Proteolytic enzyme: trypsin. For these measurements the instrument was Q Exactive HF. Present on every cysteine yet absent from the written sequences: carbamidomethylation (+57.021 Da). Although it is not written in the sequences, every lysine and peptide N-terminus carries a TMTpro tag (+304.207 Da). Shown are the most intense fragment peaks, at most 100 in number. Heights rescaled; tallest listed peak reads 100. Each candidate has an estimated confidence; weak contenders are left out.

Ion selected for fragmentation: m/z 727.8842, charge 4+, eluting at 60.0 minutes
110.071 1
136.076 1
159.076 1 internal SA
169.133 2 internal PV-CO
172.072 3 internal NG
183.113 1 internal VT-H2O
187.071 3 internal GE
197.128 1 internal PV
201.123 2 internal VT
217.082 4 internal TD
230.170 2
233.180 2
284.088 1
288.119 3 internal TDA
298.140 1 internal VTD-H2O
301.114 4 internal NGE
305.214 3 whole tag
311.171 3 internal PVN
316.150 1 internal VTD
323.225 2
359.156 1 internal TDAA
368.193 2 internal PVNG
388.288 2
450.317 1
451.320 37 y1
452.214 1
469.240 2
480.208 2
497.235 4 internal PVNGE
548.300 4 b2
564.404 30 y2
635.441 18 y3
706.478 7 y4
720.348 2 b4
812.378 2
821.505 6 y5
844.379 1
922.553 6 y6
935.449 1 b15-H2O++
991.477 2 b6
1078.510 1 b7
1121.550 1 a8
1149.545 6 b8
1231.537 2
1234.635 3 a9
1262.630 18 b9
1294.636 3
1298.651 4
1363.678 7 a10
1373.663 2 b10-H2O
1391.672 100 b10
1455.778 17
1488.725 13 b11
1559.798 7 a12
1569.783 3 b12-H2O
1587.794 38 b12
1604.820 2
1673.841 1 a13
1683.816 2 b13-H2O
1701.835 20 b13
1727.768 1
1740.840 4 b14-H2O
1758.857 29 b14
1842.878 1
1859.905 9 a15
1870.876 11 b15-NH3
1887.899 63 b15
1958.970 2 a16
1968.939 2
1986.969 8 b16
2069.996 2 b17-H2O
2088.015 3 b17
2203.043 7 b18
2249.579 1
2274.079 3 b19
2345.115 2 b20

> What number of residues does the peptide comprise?
The peptide has 22 residues.

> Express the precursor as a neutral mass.
2907.508 Da, obtained as 4 × (m/z − 1.00728).

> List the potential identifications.
QDGDRDSALEPVNGEVTDAALK
Confidence: confident
Alternatives: none

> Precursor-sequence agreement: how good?
The m/z should be 727.8840 in theory, so the error is +0.2 ppm.

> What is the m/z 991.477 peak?
The peak at m/z 991.477 is assigned to b6, which represents the first 6 residues (QDGDRD), charge 1+.

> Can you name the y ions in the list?
y1, y2, y3, y4, y5 and y6.